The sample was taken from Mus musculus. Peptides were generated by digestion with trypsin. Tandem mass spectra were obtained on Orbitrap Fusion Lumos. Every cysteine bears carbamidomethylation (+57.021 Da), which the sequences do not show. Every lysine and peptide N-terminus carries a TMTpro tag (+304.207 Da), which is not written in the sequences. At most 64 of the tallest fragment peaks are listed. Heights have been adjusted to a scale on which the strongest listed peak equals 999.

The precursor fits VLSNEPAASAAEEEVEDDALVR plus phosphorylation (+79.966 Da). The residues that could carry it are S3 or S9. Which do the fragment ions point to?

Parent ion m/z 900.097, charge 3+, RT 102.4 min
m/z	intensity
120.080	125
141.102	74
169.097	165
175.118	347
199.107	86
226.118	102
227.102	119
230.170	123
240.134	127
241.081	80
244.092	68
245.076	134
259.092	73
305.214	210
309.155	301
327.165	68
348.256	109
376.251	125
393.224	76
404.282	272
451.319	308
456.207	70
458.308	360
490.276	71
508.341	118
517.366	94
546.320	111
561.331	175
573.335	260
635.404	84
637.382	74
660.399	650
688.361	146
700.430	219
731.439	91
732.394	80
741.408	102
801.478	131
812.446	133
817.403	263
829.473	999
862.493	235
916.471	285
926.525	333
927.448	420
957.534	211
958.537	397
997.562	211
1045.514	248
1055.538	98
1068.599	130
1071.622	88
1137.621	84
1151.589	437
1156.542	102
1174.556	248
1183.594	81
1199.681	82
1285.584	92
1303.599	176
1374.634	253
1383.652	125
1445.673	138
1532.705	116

Site: S3. Peptide: VLS[+79.9663]NEPAASAAEEEVEDDALVR. It is S3, and not S9, that fits b5+ at 927.448 and y14+ at 1532.705.

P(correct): 99%
Fragment annotation: [(829.473, "b5-H3PO4+"), (927.448, "b5+"), (458.308, "y4+"), (175.118, "y1+"), (926.525, "b6-H3PO4+"), (916.471, "y8+"), (404.282, "b1+"), (817.403, "y7+"), (573.335, "y5+"), (1374.634, "y12+"), (1045.514, "y9+"), (1174.556, "y10+"), (700.430, "b4-H3PO4+"), (997.562, "b7-H3PO4+"), (305.214, "whole tag"), (1303.599, "y11+"), (169.097, "int(PA)"), (688.361, "y6+"), (1445.673, "y13+"), (245.076, "int(ED)"), (1068.599, "b8-H3PO4+"), (240.134, "int(PAA)"), (227.102, "int(EP)"), (1532.705, "y14+"), (1156.542, "y10-H2O+"), (517.366, "b2+"), (1285.584, "y11-H2O+"), (199.107, "int(EP-CO)"), (241.081, "int(EE-H2O)"), (141.102, "int(PA-CO)"), (259.092, "int(EE)"), (327.165, "int(PAAS)"), (244.092, "int(NE)")]